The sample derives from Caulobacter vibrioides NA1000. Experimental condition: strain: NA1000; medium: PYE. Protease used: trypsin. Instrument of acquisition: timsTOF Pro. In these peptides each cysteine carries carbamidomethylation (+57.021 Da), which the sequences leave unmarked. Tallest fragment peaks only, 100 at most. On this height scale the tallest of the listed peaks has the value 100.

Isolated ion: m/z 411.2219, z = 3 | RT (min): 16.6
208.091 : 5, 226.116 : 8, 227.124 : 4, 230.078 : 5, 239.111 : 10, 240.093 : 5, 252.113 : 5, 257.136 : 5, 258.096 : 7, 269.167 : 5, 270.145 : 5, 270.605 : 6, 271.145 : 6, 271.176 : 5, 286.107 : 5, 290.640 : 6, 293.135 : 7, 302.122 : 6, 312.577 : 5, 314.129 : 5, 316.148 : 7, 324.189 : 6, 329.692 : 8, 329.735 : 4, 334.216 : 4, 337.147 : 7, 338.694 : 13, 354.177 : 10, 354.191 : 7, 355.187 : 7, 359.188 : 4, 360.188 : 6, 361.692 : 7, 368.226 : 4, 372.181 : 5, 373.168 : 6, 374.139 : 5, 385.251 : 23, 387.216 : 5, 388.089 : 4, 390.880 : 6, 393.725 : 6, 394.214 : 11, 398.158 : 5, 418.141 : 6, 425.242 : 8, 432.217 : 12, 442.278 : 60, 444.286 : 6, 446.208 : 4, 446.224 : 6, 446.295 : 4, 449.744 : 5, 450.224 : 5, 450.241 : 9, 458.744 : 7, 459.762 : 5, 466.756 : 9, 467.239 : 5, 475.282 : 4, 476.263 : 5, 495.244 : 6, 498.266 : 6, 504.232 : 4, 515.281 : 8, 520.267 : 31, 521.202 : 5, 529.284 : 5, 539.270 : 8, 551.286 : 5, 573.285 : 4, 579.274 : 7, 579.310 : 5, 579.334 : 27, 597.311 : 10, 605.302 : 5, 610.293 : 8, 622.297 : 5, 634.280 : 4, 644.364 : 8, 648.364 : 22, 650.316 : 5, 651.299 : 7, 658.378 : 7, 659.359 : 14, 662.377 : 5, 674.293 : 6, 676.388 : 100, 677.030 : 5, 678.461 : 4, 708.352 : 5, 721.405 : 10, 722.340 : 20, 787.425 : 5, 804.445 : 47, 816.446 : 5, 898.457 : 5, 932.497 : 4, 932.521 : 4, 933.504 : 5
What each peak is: {"676.388": "y6", "442.278": "y4", "804.445": "y7", "520.267": "b10-H2O 2+", "579.334": "y5", "385.251": "y3", "659.359": "y6-NH3", "338.694": "y6 2+", "394.214": "y7-NH3 2+", "354.177": "int PQQ", "466.756": "y8 2+", "515.281": "y9 2+", "226.116": "int PQ", "787.425": "y7-NH3", "529.284": "b10 2+", "271.176": "y2-NH3", "368.226": "y3-NH3", "932.497": "y8"}
Rank 1: TTPQQPHGPLR (confidence 99%)
Theoretical neutral mass: 1230.6469 Da; Bonds covered: 8 of 10; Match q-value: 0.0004; Protein match: tRNA (guanine-N(7)-)-methyltransferase (trmB, B8GX04); Taxon: Caulobacter vibrioides; Measured neutral mass: 1230.644 Da; Residues whose order the peaks leave open: P9-L10